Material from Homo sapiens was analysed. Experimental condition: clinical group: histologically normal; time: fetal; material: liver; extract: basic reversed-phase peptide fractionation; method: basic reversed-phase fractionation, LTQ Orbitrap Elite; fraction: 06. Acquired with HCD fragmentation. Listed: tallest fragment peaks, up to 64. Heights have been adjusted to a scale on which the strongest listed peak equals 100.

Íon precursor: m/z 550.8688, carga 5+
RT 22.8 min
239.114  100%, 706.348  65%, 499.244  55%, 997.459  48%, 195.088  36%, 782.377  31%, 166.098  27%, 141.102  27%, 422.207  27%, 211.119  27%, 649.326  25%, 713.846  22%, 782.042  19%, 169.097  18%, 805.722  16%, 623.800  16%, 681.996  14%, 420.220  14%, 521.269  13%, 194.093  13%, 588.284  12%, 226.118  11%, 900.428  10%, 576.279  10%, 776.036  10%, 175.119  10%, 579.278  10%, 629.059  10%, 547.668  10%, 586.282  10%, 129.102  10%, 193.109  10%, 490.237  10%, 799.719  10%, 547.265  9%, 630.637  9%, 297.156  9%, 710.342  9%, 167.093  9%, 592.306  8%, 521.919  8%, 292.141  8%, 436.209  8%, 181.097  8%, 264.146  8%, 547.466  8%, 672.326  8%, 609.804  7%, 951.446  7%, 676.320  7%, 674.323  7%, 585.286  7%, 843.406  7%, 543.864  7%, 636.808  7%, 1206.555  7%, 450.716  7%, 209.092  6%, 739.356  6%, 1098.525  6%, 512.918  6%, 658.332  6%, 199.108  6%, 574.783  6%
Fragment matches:
  175.119 y(1)+
  420.220 y(4)+
  521.269 y(5)+
  592.306 y(6)+
  649.326 y(7)+
  706.348 y(8)+
  843.406 y(9)+
  422.207 y(9)++
  900.428 y(10)+
  450.716 y(10)++
  499.244 y(11)++
  1098.525 y(12)+
  585.286 y(13)++
  436.209 y(14)+++
  630.637 y(20)+++
  681.996 y(22)+++
  739.356 y(24)+++
  782.042 y(26)+++
  805.722 y(27)+++
  239.114 b(2)+
  490.237 y(11)-H2O++
  576.279 y(13)-H2O++
  588.284 b(7)-H2O+
  586.282 b(13)-H2O++
  636.808 b(14)-H2O++
  713.846 b(16)-H2O++
  782.377 b(17)-H2O++
  211.119 a(2)+
  547.265 precursor-H2O^5
  547.466 precursor-NH3^5
  141.102 PA-CO internal
  167.093 GH-CO internal
  169.097 PA internal
  181.097 TP-H2O internal
  195.088 GH internal
  199.108 TP internal
  226.118 PAG internal
  292.141 PGH internal
  297.156 PAGA internal
  547.668 precursor-NH3^5 isotope
Best match: HTPAGAATPGRGDTPGHATPGHGGATSSAR
How sure: very high
Source protein: Splicing factor 3B subunit 1 (SF3B1, O75533)
Position in protein: 260-289
Measured neutral mass: 2749.308 Da